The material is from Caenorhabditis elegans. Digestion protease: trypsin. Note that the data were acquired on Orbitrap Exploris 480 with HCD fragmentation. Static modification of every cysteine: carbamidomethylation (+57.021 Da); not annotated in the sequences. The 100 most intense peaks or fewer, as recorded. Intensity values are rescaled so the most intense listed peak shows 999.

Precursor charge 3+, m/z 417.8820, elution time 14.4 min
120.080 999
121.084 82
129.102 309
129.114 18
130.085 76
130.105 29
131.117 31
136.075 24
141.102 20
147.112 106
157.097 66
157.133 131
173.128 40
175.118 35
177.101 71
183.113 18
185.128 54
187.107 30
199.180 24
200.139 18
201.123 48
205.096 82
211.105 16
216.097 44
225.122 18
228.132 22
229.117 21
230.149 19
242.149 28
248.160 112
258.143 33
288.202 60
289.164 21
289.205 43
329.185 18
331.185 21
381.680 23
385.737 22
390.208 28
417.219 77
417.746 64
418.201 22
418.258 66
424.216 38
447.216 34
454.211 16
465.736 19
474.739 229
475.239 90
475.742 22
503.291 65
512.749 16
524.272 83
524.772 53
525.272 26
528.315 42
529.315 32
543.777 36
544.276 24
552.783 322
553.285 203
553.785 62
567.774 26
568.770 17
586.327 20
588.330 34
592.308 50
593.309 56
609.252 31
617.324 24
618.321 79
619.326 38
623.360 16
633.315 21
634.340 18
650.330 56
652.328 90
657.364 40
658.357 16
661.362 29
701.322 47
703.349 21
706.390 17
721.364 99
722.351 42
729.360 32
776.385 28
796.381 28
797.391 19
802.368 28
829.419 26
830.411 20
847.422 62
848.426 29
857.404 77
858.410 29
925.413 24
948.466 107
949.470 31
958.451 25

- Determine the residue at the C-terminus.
  The residue is lysine (K).

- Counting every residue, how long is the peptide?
  11 residues in total.

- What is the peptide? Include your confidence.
  FGVTADRQETK
How sure: 99%
Alternatives: -

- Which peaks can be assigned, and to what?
  147.112 [y1], 248.160 [y2], 661.362 [y5], 331.185 [y5^2+], 776.385 [y6], 847.422 [y7], 424.216 [y7^2+], 948.466 [y8], 474.739 [y8^2+], 524.272 [y9^2+], 552.783 [y10^2+], 205.096 [b2], 129.102 [y1-H2O], 130.085 [y1-NH3], 230.149 [y2-H2O], 829.419 [y7-H2O], 465.736 [y8-H2O^2+], 543.777 [y10-H2O^2+], 729.360 [b7-H2O], 177.101 [a2], 157.097 [internal GV], 173.128 [internal VT-CO], 183.113 [internal VT-H2O], 201.123 [internal VT], 258.143 [internal GVT], 120.080 [immonium F], 129.114 [immonium R], 121.084 [immonium F M+1], 130.105 [y1-H2O M+1], 475.239 [y8^2+ M+1], 475.742 [y8^2+ M+2], 524.772 [y9^2+ M+1], 525.272 [y9^2+ M+2], 544.276 [y10-H2O^2+ M+1], 553.285 [y10^2+ M+1], 553.785 [y10^2+ M+2], 848.426 [y7 M+1], 949.470 [y8 M+1]

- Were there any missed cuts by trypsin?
  1 missed: after R7.